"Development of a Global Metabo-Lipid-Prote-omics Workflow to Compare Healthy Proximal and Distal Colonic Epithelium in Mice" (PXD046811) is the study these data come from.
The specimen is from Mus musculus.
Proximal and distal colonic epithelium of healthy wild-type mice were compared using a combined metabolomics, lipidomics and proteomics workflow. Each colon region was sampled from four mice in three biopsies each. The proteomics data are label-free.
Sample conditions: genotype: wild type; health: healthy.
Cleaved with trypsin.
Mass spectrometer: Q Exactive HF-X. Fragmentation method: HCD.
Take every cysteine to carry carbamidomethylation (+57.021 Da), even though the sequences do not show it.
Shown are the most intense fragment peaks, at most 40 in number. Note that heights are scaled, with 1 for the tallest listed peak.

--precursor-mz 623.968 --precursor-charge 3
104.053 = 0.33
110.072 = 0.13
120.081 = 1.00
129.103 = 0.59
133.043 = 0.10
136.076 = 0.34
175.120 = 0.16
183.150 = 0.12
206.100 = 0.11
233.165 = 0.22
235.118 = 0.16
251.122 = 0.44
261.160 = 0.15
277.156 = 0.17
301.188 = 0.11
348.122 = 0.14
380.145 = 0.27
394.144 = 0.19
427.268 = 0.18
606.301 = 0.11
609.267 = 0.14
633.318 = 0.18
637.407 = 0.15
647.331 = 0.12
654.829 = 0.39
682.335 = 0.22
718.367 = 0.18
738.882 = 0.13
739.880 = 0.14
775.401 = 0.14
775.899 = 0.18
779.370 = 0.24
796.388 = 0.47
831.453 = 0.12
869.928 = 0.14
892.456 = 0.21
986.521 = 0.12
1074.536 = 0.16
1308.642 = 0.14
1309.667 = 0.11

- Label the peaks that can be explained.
  175.120 -> y1+; 609.267 -> y5+; 779.370 -> y7+; 892.456 -> y8+; 682.335 -> y13++; 738.882 -> y14++; 796.388 -> y15++; 869.928 -> y16++; 394.144 -> b3+; 251.122 -> a2+; 348.122 -> SEM internal; 104.053 -> imm M; 120.081 -> imm F

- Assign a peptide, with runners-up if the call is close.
  1) MFDLNGDGKLGLSEMSR (confidence 0.99)

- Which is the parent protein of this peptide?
  Calretinin (Calb2, Q08331), residues 162 to 178.